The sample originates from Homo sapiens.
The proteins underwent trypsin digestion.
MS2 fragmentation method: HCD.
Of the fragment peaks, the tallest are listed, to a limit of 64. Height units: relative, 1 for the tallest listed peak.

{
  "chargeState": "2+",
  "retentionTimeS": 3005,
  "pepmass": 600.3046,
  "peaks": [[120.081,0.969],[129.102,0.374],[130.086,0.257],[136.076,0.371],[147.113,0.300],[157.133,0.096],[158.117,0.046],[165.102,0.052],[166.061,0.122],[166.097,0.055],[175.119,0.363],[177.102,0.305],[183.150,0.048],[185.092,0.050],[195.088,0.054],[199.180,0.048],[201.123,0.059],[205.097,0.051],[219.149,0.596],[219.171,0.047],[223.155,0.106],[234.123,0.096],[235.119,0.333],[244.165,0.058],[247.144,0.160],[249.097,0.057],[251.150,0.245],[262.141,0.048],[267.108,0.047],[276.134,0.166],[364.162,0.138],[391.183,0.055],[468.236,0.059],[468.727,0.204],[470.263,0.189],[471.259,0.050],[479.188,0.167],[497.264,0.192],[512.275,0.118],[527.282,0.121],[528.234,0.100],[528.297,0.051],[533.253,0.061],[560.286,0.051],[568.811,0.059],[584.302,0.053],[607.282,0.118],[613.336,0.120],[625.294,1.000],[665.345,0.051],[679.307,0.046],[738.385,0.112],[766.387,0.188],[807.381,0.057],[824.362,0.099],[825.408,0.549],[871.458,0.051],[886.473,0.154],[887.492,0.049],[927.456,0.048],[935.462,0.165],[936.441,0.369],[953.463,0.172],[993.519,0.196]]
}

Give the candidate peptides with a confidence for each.
VFQSLPHEN[Deamidated]K
Probability correct: 0.99

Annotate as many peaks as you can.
{"120.081": "F immonium", "129.102": "y1-H2O", "130.086": "y1-NH3", "147.113": "y1", "201.123": "internal SL", "219.149": "a2", "235.119": "internal PH", "247.144": "b2", "249.097": "internal HE-H2O", "262.141": "y2", "267.108": "internal HE", "276.134": "internal FQ", "364.162": "internal PHE", "391.183": "y3", "468.236": "y8-H2O++", "468.727": "y8-NH3++", "479.188": "internal PHEN[Deamidated]", "528.234": "y4", "607.282": "y5-H2O", "625.294": "y5", "738.385": "y6", "825.408": "y7", "935.462": "y8-H2O", "936.441": "y8-NH3", "953.463": "y8"}

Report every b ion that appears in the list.
b2.

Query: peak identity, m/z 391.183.
The signal at m/z 391.183 is annotated y3: the last 3 residues (ENK), charge 1+.

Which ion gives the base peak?
m/z 625.294 is assigned as y5, that is, the last 5 residues (PHENK), charge 1+.